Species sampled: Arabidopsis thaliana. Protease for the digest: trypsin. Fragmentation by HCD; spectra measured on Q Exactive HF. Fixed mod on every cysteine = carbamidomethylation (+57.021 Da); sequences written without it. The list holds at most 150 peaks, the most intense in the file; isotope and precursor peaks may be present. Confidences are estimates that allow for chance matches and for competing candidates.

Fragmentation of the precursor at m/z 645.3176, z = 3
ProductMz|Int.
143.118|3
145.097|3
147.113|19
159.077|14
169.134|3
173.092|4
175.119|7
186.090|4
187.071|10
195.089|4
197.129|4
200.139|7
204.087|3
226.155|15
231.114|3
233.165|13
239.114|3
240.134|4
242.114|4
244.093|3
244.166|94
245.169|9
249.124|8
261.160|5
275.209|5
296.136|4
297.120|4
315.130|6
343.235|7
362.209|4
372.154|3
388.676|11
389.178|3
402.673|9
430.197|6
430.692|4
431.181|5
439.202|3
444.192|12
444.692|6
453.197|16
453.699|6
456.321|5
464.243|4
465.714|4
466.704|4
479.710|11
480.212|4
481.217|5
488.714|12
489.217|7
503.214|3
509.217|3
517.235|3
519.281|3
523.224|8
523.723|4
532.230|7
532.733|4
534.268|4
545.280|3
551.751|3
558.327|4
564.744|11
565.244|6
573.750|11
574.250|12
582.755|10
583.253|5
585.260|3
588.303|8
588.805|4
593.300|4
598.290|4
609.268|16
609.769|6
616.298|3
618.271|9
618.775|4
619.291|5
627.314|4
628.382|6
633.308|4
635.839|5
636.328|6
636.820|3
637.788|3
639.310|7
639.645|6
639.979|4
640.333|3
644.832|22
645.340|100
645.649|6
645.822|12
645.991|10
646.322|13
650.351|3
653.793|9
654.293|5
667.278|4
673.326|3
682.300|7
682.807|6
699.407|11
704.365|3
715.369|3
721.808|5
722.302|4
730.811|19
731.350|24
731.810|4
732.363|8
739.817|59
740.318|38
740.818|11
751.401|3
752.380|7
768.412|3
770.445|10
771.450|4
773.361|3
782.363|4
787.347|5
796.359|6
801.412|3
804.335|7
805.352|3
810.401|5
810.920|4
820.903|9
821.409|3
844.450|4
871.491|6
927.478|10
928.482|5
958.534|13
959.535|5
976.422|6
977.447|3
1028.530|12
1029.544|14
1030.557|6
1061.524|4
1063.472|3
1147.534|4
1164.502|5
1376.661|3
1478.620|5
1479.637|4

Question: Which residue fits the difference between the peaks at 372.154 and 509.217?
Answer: Gap of 137.063 observed, consistent with residue mass 137.059 for histidine (H).

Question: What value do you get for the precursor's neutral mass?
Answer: Using (m/z − 1.00728) × 3, the mass is 1932.931 Da.

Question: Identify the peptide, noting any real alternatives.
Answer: DAQGHGTHTASTAAGDIVPK [confident]

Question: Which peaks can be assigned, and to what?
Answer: 147.113: y1 | 244.166: y2 | 343.235: y3 | 456.321: y4 | 699.407: y7 | 770.445: y8 | 871.491: y9 | 958.534: y10 | 1029.544: y11 | 810.401: y17++ | 187.071: b2 | 315.130: b3 | 372.154: b4 | 509.217: b5 | 667.278: b7 | 804.335: b8 | 402.673: b8++ | 453.197: b9++ | 976.422: b10 | 488.714: b10++ | 1063.472: b11 | 532.230: b11++ | 1164.502: b12 | 582.755: b12++ | 618.271: b13++ | 653.793: b14++ | 682.300: b15++ | 1478.620: b16 | 739.817: b16++ | 796.359: b17++ | 226.155: y2-H2O | 704.365: y15-H2O++ | 801.412: y17-H2O++ | 297.120: b3-H2O | 444.192: b9-H2O++ | 479.710: b10-H2O++ | 523.224: b11-H2O++ | 573.750: b12-H2O++ | 574.250: b12-NH3++ | 609.268: b13-H2O++ | 730.811: b16-H2O++ | 787.347: b17-H2O++ | 159.077: a2 | 481.217: a5 | 639.310: parent-H2O+++ | 145.097: int. TA-CO | 169.134: int. VP-CO | 173.092: int. TA | 195.089: int. GH | 197.129: int. VP | 239.114: int. TH | 244.093: int. AGD | 296.136: int. HGT | 245.169: y2 M+1 | 444.692: b9-H2O++ M+1 | 453.699: b9++ M+1 | 480.212: b10-H2O++ M+1 | 489.217: b10++ M+1 | 523.723: b11-H2O++ M+1 | 532.733: b11++ M+1 | 583.253: b12++ M+1 | 609.769: b13-H2O++ M+1 | 618.775: b13++ M+1 | 639.645: parent-H2O+++ M+1 | 639.979: parent-H2O+++ M+2 | 654.293: b14++ M+1 | 682.807: b15++ M+1 | 740.318: b16++ M+1 | 740.818: b16++ M+2 | 771.450: y8 M+1 | 959.535: y10 M+1